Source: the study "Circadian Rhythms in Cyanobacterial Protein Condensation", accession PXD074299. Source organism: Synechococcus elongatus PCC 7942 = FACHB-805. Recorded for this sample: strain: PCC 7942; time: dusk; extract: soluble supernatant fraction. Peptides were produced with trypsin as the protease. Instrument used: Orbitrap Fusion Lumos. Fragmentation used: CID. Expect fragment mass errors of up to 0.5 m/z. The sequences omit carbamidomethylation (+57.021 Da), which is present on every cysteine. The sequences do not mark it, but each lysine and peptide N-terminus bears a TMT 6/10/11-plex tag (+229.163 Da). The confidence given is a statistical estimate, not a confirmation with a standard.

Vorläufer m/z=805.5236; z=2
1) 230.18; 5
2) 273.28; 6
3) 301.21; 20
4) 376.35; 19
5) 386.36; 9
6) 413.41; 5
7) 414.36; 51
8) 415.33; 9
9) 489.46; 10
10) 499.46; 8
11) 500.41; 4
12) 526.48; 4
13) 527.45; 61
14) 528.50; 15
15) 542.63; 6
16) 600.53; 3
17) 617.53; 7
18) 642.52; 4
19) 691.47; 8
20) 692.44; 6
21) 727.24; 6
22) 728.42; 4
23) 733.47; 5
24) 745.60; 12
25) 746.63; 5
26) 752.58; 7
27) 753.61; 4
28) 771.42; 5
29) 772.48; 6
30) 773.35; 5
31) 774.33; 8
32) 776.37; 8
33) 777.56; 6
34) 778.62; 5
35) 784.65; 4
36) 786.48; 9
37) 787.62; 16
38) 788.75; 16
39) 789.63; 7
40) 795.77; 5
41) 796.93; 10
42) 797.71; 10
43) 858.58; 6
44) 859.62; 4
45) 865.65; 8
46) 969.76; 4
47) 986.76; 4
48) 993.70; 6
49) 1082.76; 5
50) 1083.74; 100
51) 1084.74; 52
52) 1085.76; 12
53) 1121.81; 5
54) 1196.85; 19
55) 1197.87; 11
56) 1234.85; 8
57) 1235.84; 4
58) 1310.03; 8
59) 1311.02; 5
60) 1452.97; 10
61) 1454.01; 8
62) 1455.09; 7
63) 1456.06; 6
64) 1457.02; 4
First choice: AILPQIQQLK
Reliability: 0.99
Next best: none
Mods: only the fixed ones
Theoretical neutral mass: 1609.0333 Da
Precursor error: -0.4 ppm
Intensity explained: 71%
Bond coverage: 9 of 9
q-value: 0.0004
Measured neutral mass: 1609.033 Da
Annotated peaks:
m/z 273.28: a1
m/z 301.21: b1
m/z 376.35: y1
m/z 386.36: a2
m/z 414.36: b2
m/z 415.33: b2 iso1
m/z 489.46: y2
m/z 499.46: a3
m/z 527.45: b3
m/z 528.50: b3 iso1
m/z 542.63: y7++
m/z 600.53: y3-NH3
m/z 617.53: y3
m/z 745.60: y4
m/z 746.63: y4 iso1
m/z 752.58: b5
m/z 753.61: b5 iso1
m/z 796.93: parent-H2O++
m/z 858.58: y5
m/z 859.62: y5 iso1
m/z 865.65: b6
m/z 969.76: y6-NH3
m/z 986.76: y6
m/z 993.70: b7
m/z 1083.74: y7
m/z 1084.74: y7 iso1
m/z 1121.81: b8
m/z 1196.85: y8
m/z 1197.87: y8 iso1
m/z 1234.85: b9
m/z 1235.84: b9 iso1
m/z 1310.03: y9
m/z 1311.02: y9 iso1